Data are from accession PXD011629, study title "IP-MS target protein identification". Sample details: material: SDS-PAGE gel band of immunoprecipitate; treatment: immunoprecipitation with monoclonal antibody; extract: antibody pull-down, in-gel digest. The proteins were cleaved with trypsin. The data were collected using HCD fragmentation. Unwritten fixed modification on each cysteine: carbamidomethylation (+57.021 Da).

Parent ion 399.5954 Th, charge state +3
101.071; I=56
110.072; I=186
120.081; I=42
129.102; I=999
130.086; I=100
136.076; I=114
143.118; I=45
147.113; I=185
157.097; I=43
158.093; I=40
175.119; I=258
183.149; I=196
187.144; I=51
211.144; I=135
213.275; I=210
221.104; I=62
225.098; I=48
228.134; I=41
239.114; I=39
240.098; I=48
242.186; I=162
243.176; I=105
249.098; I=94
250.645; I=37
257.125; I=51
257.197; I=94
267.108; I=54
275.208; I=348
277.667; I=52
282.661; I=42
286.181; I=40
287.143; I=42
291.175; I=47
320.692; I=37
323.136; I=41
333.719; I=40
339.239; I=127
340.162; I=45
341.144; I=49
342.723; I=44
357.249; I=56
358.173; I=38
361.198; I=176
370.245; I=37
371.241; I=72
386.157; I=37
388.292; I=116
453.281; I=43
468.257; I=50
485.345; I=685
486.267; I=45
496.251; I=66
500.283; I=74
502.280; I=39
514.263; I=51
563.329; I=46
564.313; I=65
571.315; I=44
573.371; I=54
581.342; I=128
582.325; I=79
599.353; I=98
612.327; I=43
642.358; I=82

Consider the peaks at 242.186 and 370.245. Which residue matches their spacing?
The residue mass of glutamine (Q) is 128.059, which matches the gap of 128.059.

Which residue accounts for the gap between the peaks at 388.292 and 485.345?
Gap of 97.053 observed, consistent with residue mass 97.053 for proline (P).

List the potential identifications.
LKQQTIPLKK
Certainty: 99%

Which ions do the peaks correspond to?
y1-H2O	129.10
y4	485.35
y2	275.21
y1	147.11
b2	242.19
b5-H2O	581.34
PLK internal	339.24
y3	388.29
y4^2	243.18
y1-NH3	130.09
b5	599.35
y2-H2O	257.20
b5-NH3	582.33
imm(Q)	101.07
b5-H2O^2	291.18
KQQT internal	486.27
QQT-H2O internal	340.16
b8-NH3^2	453.28
QQT internal	358.17
b3	370.25

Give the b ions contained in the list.
b2, b3 and b5.

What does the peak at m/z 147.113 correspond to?
Peak at m/z 147.113, assigned y1: the last residue (K), charge 1+.